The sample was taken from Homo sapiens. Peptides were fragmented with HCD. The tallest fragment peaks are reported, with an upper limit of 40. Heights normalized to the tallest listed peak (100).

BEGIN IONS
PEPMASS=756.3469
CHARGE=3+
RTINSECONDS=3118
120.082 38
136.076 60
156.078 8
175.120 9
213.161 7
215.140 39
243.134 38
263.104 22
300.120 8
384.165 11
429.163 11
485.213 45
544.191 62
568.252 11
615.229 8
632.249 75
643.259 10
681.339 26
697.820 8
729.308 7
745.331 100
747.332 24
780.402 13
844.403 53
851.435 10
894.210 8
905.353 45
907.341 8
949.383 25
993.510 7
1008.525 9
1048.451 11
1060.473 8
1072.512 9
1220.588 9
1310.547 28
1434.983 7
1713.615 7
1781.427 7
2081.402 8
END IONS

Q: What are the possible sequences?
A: ELYPDSEDVFDIVLM(ox)TNNH
Match probability: 98%

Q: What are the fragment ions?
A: 120.082 immonium F, 136.076 immonium Y, 156.078 y(1), 213.161 IV internal, 215.140 a(2), 243.134 b(2), 263.104 FD internal, 300.120 PDS internal, 384.165 y(3), 429.163 PDSE internal, 485.213 y(4), 544.191 PDSED internal, 568.252 y(5)-CH4SO, 615.229 y(5)-NH3, 632.249 y(5), 643.259 PDSEDV internal, 681.339 y(6)-CH4SO, 745.331 y(6), 780.402 y(7)-CH4SO, 844.403 y(7), 949.383 b(8), 1048.451 b(9), 1072.512 y(9), 1310.547 b(11)

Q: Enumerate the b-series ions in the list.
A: b2, b8, b9 and b11.

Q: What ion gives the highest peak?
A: What appears at m/z 745.331 is y(6), namely the last 6 residues (LMTNNH), charge 1+.

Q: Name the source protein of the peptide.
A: Cytosolic 5'-nucleotidase 1A (NT5C1A, Q9BXI3), residues 112 to 130.